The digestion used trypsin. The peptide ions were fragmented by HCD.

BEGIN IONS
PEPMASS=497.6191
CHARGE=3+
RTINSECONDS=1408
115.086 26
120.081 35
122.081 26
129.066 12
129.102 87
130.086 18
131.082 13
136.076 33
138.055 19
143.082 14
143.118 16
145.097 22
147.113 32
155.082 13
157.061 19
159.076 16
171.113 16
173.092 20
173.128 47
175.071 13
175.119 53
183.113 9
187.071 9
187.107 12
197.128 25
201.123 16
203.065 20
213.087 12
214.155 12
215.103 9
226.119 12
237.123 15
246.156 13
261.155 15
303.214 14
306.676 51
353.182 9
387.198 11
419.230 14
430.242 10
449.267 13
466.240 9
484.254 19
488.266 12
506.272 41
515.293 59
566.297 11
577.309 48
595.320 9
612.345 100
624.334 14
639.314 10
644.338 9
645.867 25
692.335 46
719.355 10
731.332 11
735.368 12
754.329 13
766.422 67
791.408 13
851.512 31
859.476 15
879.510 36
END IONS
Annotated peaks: 147.113 (y1); 303.214 (y2); 515.293 (y4); 645.867 (y12++); 201.123 (b2); 612.345 (b6); 306.676 (b6++); 766.422 (b8); 879.510 (b9); 129.102 (y1-H2O); 130.086 (y1-NH3); 183.113 (b2-H2O); 595.320 (b6-NH3); 173.128 (a2); 851.512 (a9); 353.182 (int. PTPG); 466.240 (int. PPDR)
Peptide call: TVGRPTPGLPPDRK
Certainty: confident, 99%
Precursor mass error: -0.7 ppm
Bonds covered: 7 of 13
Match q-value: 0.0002
Protein: Small nuclear ribonucleoprotein Sm D3 (PANT1444_LOCUS21722, A0A7S0I635)
Position in protein: 141-154
Measured neutral mass: 1489.835 Da
Residues whose order the peaks leave open: T1-V2, G3-T6, P7-G8, P11-D12